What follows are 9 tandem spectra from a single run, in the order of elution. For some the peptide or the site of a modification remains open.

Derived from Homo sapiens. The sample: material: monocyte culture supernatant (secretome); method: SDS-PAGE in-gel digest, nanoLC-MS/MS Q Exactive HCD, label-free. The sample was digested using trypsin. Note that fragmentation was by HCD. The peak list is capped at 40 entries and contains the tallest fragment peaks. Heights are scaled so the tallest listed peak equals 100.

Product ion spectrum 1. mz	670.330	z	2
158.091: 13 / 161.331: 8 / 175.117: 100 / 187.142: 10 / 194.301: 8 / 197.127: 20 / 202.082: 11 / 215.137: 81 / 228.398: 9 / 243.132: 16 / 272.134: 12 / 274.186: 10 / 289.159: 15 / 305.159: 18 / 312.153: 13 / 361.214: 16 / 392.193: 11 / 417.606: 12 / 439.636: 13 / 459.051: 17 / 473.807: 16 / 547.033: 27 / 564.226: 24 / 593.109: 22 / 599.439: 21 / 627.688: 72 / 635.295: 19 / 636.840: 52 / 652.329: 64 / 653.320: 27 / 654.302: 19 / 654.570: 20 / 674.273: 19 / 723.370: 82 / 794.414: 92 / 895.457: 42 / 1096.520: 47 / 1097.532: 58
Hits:
  ELSN[Deamidated]TAAYQSVR (moderate)
  ELSNTAAYQSVR with an M+1 precursor (very weak)
Either deamidation, or the instrument picked a heavier isotope.
Protein: Sialate O-acetylesterase (SIAE, Q9HAT2)
What each peak is, assuming the first:
y1-NH3 158.091
y1 175.117
a2 215.137
b2 243.132
y2 274.186
b3-H2O 312.153
y3 361.214
y5 652.329
y6 723.370
y7 794.414
y8 895.457
y10 1097.532

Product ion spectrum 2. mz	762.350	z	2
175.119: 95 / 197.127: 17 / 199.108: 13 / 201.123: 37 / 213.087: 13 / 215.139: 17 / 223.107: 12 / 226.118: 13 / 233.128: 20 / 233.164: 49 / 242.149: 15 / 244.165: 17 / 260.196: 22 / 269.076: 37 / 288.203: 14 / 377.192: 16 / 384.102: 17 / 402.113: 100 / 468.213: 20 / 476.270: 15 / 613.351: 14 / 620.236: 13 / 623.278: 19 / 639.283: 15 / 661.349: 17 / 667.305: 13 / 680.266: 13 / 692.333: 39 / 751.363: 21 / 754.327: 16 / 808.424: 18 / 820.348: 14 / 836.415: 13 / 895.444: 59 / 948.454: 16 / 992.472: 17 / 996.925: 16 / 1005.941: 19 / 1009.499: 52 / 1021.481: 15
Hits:
  [Acetyl]-EDDLNSFNATDLK (very strong)
Bond coverage: 7 of 12; Protein: Leukotriene A-4 hydrolase (LTA4H, P09960)
What each peak is:
y2 260.196
b2-H2O 269.076
b3-H2O 384.102
b3 402.113
y4 476.270
y6 661.349
y7 808.424
y8 895.444
y9-NH3 992.472
y9 1009.499

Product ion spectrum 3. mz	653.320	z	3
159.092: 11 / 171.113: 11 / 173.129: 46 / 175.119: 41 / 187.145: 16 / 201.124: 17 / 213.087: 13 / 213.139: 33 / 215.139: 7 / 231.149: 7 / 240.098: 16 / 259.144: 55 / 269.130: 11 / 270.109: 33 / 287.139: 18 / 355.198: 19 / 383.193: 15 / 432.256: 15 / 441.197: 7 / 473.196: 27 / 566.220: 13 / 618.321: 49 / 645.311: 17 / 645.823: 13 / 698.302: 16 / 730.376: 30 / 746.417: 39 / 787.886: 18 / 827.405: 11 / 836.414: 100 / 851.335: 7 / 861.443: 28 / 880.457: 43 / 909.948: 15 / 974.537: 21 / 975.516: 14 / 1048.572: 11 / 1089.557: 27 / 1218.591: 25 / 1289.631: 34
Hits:
  [Acetyl]-PFPDGLAEDIDKGEVSAR (very strong)
Bond coverage: 13 of 17; Protein: Elongation factor 2 (EEF2, P13639)
What each peak is:
internal GL 171.113
y1 175.119
internal PD 213.087
a2 259.144
b2-H2O 269.130
internal PDG 270.109
b2 287.139
internal PDGL 383.193
y4 432.256
y6 618.321
y14^2 730.376
y7 746.417
y15^2 787.886
y16-H2O^2 827.405
y16^2 836.414
y8 861.443
y17^2 909.948
y9 974.537
y10 1089.557
y11 1218.591
y12 1289.631

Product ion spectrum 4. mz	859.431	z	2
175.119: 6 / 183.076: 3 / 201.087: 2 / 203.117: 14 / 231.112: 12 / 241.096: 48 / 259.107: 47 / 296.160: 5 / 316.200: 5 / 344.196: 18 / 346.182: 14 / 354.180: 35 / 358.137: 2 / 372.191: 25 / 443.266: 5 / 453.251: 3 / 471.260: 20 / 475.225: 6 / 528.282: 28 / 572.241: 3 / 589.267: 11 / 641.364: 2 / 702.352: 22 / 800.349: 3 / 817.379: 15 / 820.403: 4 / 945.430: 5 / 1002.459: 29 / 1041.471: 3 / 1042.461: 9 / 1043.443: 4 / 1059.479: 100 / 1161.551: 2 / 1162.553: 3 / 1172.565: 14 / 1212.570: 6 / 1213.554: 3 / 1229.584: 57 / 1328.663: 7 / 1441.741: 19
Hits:
  [Acetyl]-FSLVGIGGQDLNEGNR (very strong)
Bond coverage: 13 of 15; Protein: Plastin-2 (LCP1, P13796)
What each peak is:
y1 175.119
b2-H2O 259.107
y3 346.182
internal GGQD 358.137
b3-H2O 372.191
b4-H2O 471.260
y4 475.225
b5-H2O 528.282
y5-NH3 572.241
y5 589.267
b6-H2O 641.364
y6 702.352
y7-NH3 800.349
y7 817.379
y8 945.430
y9 1002.459
y10-H2O 1041.471
y10-NH3 1042.461
y10 1059.479
y11 1172.565
y12 1229.584
y13 1328.663
y14 1441.741

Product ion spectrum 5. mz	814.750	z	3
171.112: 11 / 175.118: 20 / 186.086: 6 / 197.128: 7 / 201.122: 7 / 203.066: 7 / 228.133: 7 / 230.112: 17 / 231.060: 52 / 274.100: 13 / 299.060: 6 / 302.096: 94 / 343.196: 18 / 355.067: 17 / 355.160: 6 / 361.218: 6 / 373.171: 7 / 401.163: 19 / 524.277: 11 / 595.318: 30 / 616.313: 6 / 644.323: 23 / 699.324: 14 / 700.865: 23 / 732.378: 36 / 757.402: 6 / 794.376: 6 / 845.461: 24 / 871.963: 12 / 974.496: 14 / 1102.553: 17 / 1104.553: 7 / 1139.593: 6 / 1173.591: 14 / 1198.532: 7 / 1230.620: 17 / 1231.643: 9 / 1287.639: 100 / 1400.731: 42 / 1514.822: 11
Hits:
  DDAVANLTQLIGGAQELHAYSVR with an M+1 precursor (moderate)
  DDAVAN[Deamidated]LTQLIGGAQELHAYSVR (very weak)
Either deamidation, or the instrument picked a heavier isotope.
Protein: AP-1 complex subunit gamma-like 2 (AP1G2, O75843)
What each peak is, assuming the first:
internal AV 171.112
y1 175.118
internal AN 186.086
a2 203.066
internal NL 228.133
internal TQ 230.112
b2 231.060
a3 274.100
b3 302.096
internal LTQ 343.196
y3 361.218
a4 373.171
b4 401.163
y4 524.277
y5 595.318
y12^2 644.323
b7 699.324
y13^2 700.865
y6 732.378
y14^2 757.402
y7 845.461
y16^2 871.963
y8 974.496
y9 1102.553
y10 1173.591
y11 1230.620
y12 1287.639
y13 1400.731

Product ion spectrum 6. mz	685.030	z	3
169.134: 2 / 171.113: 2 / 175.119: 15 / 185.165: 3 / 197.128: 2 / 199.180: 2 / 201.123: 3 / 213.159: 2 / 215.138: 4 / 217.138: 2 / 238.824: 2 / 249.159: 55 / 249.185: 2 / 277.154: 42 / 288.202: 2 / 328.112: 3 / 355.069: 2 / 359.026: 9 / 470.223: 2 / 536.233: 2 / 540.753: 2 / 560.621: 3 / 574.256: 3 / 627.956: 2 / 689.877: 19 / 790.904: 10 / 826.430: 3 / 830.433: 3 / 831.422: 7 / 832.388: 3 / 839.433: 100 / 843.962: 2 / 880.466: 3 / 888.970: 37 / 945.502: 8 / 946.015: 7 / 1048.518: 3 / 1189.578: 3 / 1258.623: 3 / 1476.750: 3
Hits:
  YLVPSDITVAQ[Deamidated]FMWIIR (strong)
Bond coverage: 7 of 16; Protein: Gamma-aminobutyric acid receptor-associated protein-like 2 (GABARAPL2, P60520)
What each peak is:
internal VP-CO 169.134
internal VA 171.113
y1 175.119
internal LV-CO 185.165
internal VP 197.128
internal TV 201.123
internal LV 213.159
internal IT 215.138
a2 249.159
b2 277.154
y2 288.202
y11^2 689.877
y13^2 790.904
y14-H2O^2 830.433
y14^2 839.433
y15-NH3^2 880.466
y15^2 888.970
y16^2 945.502
y8-NH3 1048.518
y12-NH3 1476.750

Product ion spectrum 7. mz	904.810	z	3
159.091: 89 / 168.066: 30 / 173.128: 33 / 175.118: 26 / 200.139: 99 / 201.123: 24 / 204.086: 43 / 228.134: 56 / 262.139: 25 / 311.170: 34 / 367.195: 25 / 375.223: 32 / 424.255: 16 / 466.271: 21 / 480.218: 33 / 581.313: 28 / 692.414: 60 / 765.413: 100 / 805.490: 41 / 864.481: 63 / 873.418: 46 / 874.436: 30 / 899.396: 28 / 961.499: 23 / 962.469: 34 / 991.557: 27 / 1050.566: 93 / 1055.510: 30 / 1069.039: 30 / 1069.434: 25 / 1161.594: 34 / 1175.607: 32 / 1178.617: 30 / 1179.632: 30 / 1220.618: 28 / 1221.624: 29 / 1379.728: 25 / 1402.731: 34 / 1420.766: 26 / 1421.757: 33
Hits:
  NITLPHLESQSLSIQWVYNILDK with an M+1 precursor (weak)
  NITLPHLESQ[Deamidated]SLSIQWVYNILDK (very weak)
  NITLPHLESQSLSIQ[Deamidated]WVYNILDK (very weak)
Protein: m7GpppX diphosphatase (DCPS, Q96C86)
What each peak is, assuming the first:
immonium W 159.091
internal SL-CO 173.128
a2 200.139
internal SL 201.123
b2 228.134
y2 262.139
b3-H2O 311.170
y3 375.223
b4-H2O 424.255
y6 765.413
y7 864.481
y8 1050.566
y9-NH3 1161.594
y9 1178.617
b11 1220.618
b11 M+1 1221.624
b13-H2O 1402.731

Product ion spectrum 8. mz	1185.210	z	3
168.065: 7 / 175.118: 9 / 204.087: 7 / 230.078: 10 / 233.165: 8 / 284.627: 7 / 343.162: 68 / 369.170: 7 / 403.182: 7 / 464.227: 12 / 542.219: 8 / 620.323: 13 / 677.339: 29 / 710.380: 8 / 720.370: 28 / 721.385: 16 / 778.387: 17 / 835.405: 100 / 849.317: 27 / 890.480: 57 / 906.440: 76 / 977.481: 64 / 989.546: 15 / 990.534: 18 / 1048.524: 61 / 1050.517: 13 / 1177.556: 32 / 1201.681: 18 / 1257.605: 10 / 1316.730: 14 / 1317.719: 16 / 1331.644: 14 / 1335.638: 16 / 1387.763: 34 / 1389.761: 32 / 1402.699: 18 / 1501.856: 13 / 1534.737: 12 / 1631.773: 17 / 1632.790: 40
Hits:
  NDLFLSEVFHQ[Deamidated]AMVDVNEEGTEAAAGTGGVMTGR (weak)
  NDLFLSEVFHQAMVDVN[Deamidated]EEGTEAAAGTGGVMTGR (weak)
  NDLFLSEVFHQAMVDVNEEGTEAAAGTGGVMTGR with an M+1 precursor (very weak)
Protein: Plasminogen activator inhibitor 2 (SERPINB2, P05120)
What each peak is, assuming the first:
y1 175.118
b2 230.078
b3 343.162
y4 464.227
y6 620.323
y7 677.339
y8 778.387
y9 835.405
y10 906.440
y11 977.481
y12 1048.524
y13 1177.556
b11 1331.644
y15 1335.638
b14 1632.790

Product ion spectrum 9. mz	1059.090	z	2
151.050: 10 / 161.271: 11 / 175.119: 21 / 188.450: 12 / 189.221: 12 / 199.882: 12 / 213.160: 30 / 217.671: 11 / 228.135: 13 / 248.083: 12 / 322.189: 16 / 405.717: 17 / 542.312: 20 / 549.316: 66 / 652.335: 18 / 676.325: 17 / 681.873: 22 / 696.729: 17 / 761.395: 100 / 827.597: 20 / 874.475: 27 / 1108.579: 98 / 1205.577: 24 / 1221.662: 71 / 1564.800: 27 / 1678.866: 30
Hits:
  VLILNDN[Deamidated]LISFLPDNIFR (strong)
  VLILN[Deamidated]DNLISFLPDNIFR (very weak)
The peaks do not settle the modification site.
Bond coverage: 9 of 17; Protein: SLIT and NTRK-like protein 4 (SLITRK4, Q8IW52)
What each peak is, assuming the first:
y1 175.119
b2 213.160
internal LN 228.135
y2 322.189
y4 549.316
y6 761.395
y7 874.475
y9 1108.579
y10 1221.662
y13 1564.800